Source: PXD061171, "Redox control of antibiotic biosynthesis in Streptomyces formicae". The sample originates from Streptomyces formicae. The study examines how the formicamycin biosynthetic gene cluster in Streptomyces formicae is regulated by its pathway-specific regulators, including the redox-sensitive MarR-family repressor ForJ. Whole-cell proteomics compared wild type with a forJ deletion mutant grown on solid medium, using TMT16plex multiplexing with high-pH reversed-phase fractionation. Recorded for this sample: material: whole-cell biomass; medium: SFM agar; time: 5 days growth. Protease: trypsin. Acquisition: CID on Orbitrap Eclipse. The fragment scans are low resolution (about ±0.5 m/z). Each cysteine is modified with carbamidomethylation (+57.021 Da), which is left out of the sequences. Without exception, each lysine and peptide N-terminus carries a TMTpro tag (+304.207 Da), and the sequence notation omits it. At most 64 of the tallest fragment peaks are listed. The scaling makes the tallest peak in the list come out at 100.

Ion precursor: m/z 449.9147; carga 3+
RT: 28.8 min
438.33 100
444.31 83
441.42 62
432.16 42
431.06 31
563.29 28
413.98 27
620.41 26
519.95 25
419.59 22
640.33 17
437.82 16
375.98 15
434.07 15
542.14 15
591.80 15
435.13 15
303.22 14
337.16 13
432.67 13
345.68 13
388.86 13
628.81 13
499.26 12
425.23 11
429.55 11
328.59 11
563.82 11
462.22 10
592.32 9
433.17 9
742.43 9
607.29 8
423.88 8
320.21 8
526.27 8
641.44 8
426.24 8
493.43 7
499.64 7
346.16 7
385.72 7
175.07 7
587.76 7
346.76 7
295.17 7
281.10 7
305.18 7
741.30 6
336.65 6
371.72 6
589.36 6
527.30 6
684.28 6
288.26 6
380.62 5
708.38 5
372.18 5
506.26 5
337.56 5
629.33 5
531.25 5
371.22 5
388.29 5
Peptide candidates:
1. NSTTNTHLR (99%)
Calculated mass: 1346.7227 Da
Error: -0.3 ppm
Share of listed intensity explained: 21%
Bonds covered: 7 of 8
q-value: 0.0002
Species: Streptomyces formicae
Precursor neutral mass: 1346.722 Da
Peak annotations:
  175.07 y1 +R
  288.26 y2 +L
  425.23 y3 +H
  526.27 y4 +T
  640.33 y5 +N
  741.30 y6 +T
  371.22 y6^2+
  506.26 b2 +NS
  607.29 b3 +T
  708.38 b4 +T
  462.22 b6^2+ +NT
  589.36 b3-H2O
  345.68 b4-H2O^2+
  444.31 p-H2O^3+
  641.44 y5 isotope